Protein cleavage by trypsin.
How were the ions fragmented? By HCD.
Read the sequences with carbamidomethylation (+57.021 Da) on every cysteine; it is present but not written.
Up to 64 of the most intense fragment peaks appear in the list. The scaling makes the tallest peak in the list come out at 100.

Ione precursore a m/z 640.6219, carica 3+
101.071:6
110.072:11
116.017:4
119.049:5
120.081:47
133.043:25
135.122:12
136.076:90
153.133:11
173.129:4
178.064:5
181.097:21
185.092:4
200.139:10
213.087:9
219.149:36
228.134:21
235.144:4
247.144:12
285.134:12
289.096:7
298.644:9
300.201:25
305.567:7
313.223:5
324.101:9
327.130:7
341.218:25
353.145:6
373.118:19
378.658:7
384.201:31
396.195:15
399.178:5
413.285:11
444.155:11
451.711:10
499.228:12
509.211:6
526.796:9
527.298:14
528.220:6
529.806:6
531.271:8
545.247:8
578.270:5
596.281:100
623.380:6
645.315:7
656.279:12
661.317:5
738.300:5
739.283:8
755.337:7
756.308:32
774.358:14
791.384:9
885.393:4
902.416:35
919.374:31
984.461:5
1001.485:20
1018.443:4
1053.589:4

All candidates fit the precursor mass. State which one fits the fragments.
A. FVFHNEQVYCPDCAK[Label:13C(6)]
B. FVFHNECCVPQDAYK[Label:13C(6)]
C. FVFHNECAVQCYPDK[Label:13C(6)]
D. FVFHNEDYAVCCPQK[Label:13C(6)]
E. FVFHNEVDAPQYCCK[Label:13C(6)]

A, i.e. FVFHNEQVYCPDCAK[Label:13C(6)]. b and y ions that find a matching peak: 16 for A, 5 for B, 5 for C, 5 for D and 5 for E.

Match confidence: confident
Peaks accounted for: immonium Q = 101.071, immonium H = 110.072, immonium F = 120.081, immonium C(cam) = 133.043, y1-18 = 135.122, immonium Y = 136.076, y1 = 153.133, PD-28 internal = 185.092, QV-28 internal = 200.139, PD internal = 213.087, a2 = 219.149, QV internal = 228.134, b2 = 247.144, FH internal = 285.134, y5(2+) = 298.644, YC internal = 324.101, CPD internal = 373.118, y6(2+) = 378.658, y3 = 384.201, FHN internal = 399.178, PDCA internal = 444.155, b7(2+) = 451.711, y4 = 499.228, HNEQ internal = 509.211, FHNE internal = 528.220, b4 = 531.271, y5-18 = 578.270, y5 = 596.281, b5 = 645.315, y6-18 = 738.300, y6-17 = 739.283, y6 = 756.308, b6 = 774.358, b7-17 = 885.393, b7 = 902.416, y7 = 919.374, b8-17 = 984.461, b8 = 1001.485, y8 = 1018.443